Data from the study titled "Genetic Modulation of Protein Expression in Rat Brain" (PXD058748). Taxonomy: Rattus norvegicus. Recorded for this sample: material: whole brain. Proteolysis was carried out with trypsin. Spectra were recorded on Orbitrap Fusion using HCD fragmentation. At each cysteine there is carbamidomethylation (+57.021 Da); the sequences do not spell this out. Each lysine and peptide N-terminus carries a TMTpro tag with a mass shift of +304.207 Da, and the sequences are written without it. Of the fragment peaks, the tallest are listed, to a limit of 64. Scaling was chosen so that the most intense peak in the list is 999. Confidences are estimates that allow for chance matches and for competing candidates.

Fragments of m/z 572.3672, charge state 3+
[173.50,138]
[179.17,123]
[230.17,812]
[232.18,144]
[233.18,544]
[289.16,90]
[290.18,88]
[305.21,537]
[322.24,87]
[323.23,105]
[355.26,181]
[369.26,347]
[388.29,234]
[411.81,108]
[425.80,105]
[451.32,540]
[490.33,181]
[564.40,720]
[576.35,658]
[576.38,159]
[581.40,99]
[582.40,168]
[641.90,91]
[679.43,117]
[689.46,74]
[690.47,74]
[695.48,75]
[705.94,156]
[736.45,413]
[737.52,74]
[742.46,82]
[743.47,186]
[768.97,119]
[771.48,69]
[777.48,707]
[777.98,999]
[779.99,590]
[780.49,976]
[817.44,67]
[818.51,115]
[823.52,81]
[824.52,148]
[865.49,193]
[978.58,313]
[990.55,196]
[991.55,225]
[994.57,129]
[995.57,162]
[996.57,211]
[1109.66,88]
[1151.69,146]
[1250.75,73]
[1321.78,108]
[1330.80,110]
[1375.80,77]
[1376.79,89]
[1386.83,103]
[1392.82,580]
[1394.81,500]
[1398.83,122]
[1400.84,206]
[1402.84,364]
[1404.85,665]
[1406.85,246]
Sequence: KLEGDLK - uncertain, 55%; or KLEGDIK - uncertain, 40%
The I/L forms fit the peaks equally well.
Peak labels, taking the likeliest candidate:
ion	m/z
whole tag	305.21
b1++	369.26
b2++	425.80
y1	451.32
b3++	490.33
y2	564.40
b5++	576.35
y3	679.43
y4	736.45
b1	737.52
y5	865.49
y6	978.58
b5	1151.69